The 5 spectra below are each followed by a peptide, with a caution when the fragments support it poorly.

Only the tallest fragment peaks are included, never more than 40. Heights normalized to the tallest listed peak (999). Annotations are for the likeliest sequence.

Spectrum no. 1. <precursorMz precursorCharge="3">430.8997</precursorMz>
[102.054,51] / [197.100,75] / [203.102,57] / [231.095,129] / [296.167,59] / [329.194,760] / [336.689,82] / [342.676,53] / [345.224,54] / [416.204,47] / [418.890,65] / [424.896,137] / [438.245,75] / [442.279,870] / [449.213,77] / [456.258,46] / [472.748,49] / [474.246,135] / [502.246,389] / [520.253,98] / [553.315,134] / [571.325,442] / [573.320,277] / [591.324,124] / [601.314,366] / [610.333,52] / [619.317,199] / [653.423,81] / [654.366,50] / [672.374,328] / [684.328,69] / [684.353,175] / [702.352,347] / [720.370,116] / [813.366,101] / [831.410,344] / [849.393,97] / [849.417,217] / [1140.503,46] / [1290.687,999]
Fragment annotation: [(1290.687, "precursor"), (442.279, "y4"), (329.194, "y3"), (571.325, "y5"), (502.246, "b4-H2O"), (601.314, "b5-H2O"), (702.352, "b6-H2O"), (831.410, "b7-H2O"), (672.374, "y6"), (849.417, "b7"), (619.317, "b5"), (424.896, "precursor-H2O+++"), (553.315, "y5-H2O"), (231.095, "internal TE"), (591.324, "a5"), (720.370, "b6"), (520.253, "b4"), (336.689, "y6++"), (449.213, "b3"), (203.102, "internal TE-CO"), (102.054, "a1"), (654.366, "y6-H2O"), (472.748, "b8-H2O++"), (416.204, "b7-H2O++"), (456.258, "internal ELGR")]
ID: EYRAVTELGRP (confidence 99%)
Share of listed intensity explained: 82%
Residues whose order the peaks leave open: E1-R3, G9-P11

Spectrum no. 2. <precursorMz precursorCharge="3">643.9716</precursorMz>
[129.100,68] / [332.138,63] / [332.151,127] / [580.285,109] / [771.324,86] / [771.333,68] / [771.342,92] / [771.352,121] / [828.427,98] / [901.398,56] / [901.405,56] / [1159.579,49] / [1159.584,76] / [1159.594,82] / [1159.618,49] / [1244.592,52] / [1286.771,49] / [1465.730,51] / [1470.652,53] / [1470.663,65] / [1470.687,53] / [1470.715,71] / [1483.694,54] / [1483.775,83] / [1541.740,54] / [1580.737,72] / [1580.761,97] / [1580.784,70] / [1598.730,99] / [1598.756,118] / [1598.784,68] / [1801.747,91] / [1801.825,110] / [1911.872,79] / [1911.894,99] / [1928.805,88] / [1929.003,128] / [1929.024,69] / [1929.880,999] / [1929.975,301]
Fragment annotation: [(1929.880, "precursor"), (332.151, "y3"), (1598.756, "b13"), (1801.825, "y15"), (580.285, "y10++"), (1580.737, "b13-H2O"), (771.333, "b6"), (901.398, "y15++"), (1483.694, "b12"), (1465.730, "b12-H2O"), (1159.579, "y10")]
ID: KPEDWDERAKIDDPTD (confidence 90%)
Share of listed intensity explained: 42%
Residues whose order the peaks leave open: P2-D6, E7-D12, P14-D16

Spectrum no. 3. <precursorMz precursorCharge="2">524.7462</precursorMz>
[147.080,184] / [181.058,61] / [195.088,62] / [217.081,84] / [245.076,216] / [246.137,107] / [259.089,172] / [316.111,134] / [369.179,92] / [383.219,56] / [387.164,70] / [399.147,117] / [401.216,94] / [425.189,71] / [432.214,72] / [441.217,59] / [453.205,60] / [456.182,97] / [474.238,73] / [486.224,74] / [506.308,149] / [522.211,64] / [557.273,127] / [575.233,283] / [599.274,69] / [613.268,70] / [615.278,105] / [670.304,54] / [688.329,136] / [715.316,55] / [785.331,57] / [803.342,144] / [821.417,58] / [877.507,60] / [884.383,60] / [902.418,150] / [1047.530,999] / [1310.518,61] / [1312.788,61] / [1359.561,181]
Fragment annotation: [(575.233, "b6"), (245.076, "b2"), (147.080, "y1"), (902.418, "b9"), (803.342, "b8"), (688.329, "b7"), (316.111, "b3"), (399.147, "b4-H2O"), (246.137, "y2"), (615.278, "y6-NH3"), (217.081, "a2"), (474.238, "y4"), (884.383, "b9-H2O"), (785.331, "b8-H2O"), (670.304, "b7-H2O")]
ID: DEATSALDVQ (confidence 98%)
Share of listed intensity explained: 39%
Residues whose order the peaks leave open: D1-E2, T4-A6

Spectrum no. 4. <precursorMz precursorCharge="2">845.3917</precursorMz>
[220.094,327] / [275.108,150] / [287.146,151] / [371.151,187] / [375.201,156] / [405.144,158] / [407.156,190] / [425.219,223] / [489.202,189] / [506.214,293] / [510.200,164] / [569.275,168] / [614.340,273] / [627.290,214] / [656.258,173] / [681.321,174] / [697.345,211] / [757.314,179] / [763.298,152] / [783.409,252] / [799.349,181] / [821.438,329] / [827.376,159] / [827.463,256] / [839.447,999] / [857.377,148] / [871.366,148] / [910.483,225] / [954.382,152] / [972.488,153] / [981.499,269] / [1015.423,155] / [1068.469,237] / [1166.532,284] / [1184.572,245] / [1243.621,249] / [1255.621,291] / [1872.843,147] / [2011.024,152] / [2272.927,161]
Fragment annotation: [(220.094, "y2"), (506.214, "y5"), (1255.621, "b12"), (1166.532, "b11-H2O"), (1184.572, "b11"), (1068.469, "b10-NH3"), (489.202, "y5-NH3"), (757.314, "b7"), (656.258, "b6"), (510.200, "b5-NH3"), (954.382, "b9-H2O"), (871.366, "b8")]
ID: GPDQEETNTLVANTSN (confidence 90%)
Share of listed intensity explained: 30%
Residues whose order the peaks leave open: G1-E6, T9-V11, N13-T14, S15-N16

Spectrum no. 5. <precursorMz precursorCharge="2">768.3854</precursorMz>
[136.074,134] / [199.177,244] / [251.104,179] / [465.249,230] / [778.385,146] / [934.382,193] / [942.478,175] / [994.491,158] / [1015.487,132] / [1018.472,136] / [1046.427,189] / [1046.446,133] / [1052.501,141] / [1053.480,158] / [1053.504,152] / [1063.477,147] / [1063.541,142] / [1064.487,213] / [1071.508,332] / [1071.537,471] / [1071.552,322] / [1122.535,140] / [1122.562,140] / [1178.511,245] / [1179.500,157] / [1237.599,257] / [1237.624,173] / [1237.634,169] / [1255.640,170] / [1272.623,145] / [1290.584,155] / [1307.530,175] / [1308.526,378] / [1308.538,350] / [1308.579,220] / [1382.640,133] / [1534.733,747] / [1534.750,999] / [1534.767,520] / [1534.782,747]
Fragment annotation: [(1071.508, "b10"), (1237.599, "y11"), (465.249, "y4"), (1255.640, "b12"), (994.491, "y9"), (1053.504, "b10-H2O"), (1122.562, "y10"), (136.074, "imm(Y)")]
ID: IANDQGNRTTPSYV (confidence 80%); else LANDQGNRTTPSYV (confidence 10%)
The sequence fits with Ile and with Leu.

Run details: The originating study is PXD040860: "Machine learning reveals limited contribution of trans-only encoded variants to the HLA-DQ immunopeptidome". The sample was taken from Homo sapiens. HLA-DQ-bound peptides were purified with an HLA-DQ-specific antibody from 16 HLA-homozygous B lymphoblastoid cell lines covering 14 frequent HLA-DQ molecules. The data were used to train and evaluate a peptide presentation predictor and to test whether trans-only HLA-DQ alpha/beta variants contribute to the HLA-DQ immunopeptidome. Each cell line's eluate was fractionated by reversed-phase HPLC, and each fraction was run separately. Was there a digestion step? No, the peptides were measured without protease treatment. The spectra were recorded on TripleTOF 5600.